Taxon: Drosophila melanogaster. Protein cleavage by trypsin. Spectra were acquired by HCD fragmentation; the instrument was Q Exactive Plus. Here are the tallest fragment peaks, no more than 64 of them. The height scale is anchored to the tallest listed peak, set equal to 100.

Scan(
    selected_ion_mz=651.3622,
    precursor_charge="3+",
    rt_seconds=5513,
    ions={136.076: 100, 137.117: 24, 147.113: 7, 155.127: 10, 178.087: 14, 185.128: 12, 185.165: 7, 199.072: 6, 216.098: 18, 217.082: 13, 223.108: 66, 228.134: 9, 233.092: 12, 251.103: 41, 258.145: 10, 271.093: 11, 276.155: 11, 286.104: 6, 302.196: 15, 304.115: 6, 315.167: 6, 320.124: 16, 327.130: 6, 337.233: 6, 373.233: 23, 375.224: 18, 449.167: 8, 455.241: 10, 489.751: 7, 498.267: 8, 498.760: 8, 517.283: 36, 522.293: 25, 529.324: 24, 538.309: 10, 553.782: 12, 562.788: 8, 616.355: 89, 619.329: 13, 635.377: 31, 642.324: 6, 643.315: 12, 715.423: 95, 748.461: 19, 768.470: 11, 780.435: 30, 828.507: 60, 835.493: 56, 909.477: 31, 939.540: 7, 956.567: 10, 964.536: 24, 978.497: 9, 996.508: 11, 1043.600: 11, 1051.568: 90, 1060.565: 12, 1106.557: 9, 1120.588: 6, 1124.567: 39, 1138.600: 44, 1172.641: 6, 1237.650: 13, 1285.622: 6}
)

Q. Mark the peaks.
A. y1+ = 155.127, y2+ = 302.196, y3+ = 373.233, y5+ = 529.324, y6+ = 616.355, y7+ = 715.423, y8+ = 828.507, y9+ = 956.567, y10+ = 1043.600, y11+ = 1172.641, b3+ = 337.233, b6+ = 538.309, b8+ = 780.435, b9+ = 909.477, b9++ = 455.241, b10+ = 996.508, b10++ = 498.760, b11+ = 1124.567, b11++ = 562.788, b12+ = 1237.650, b12++ = 619.329, y1-H2O+ = 137.117, y9-NH3+ = 939.540, b10-H2O+ = 978.497, b10-H2O++ = 489.751, b11-H2O+ = 1106.557, b11-H2O++ = 553.782, ES-H2O internal = 199.072, SQ internal = 216.098, ES internal = 217.082, GVA internal = 228.134, VTG internal = 258.145, VTGG internal = 315.167

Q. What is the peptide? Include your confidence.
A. K(+8)VTGGSLEESQLVSGVAFK(+8) (very strong)

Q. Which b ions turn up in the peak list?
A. b3, b6, b8, b9, b10, b11 and b12.

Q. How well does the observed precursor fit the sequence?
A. Theory gives m/z 651.3605; the error is then +2.6 ppm.

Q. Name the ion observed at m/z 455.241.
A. The m/z 455.241 peak is b9++, meaning the first 9 residues (KVTGGSLEE), charge 2+.